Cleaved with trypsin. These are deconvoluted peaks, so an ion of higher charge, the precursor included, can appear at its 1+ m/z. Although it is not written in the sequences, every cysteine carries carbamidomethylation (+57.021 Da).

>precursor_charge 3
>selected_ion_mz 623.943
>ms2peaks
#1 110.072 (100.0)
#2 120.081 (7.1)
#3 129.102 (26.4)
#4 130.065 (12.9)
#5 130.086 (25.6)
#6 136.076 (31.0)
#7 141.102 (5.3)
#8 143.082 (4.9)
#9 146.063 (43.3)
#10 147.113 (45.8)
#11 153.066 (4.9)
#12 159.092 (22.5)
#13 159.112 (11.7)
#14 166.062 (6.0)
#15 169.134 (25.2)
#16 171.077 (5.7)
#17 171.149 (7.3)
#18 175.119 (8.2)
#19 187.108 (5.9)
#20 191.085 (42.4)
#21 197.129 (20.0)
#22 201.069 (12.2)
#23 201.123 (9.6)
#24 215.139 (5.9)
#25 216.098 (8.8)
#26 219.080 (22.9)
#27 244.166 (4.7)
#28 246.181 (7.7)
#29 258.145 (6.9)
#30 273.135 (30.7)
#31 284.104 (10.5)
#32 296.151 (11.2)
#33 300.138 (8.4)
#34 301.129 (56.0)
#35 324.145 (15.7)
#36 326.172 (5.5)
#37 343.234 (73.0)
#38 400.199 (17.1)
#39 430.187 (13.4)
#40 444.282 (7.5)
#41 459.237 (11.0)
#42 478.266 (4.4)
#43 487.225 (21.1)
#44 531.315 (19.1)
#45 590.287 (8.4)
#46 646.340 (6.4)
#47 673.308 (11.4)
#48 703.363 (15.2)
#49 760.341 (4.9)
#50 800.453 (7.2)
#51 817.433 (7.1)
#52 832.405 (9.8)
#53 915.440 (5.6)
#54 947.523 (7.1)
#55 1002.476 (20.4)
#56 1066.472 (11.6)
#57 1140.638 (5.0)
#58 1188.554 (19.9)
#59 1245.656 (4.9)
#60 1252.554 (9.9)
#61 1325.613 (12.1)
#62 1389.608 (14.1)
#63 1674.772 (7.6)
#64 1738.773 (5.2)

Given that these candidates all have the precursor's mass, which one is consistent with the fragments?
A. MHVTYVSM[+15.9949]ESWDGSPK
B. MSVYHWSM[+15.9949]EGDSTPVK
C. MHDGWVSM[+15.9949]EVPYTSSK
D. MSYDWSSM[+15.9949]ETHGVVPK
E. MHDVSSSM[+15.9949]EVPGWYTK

Choose B, MSVYHWSM[+15.9949]EGDSTPVK.

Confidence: 0.99
Assignments: 110.072 imm(H); 343.234 y3; 301.129 int. YH; 147.113 y1; 191.085 a2; 136.076 imm(Y); 273.135 int. YH-CO; 129.102 y1-H2O; 130.086 y1-NH3; 169.134 int. PV-CO; 219.080 b2; 159.092 imm(W); 1002.476 y10-CH4SO; 197.129 int. PV; 1188.554 y11-CH4SO; 531.315 y5; 400.199 int. VYH; 324.145 int. HW; 703.363 y7; 1389.608 y12; 201.069 b2-H2O; 1325.613 y12-CH4SO; 159.112 int. SV-CO; 1066.472 y10; 296.151 int. HW-CO; 1252.554 y11; 832.405 y8; 300.138 b3-H2O; 246.181 y2; 1674.772 y15-CH4SO; 444.282 y4; 646.340 y6; 187.108 int. SV; 915.440 y9-CH4SO; 1738.773 y15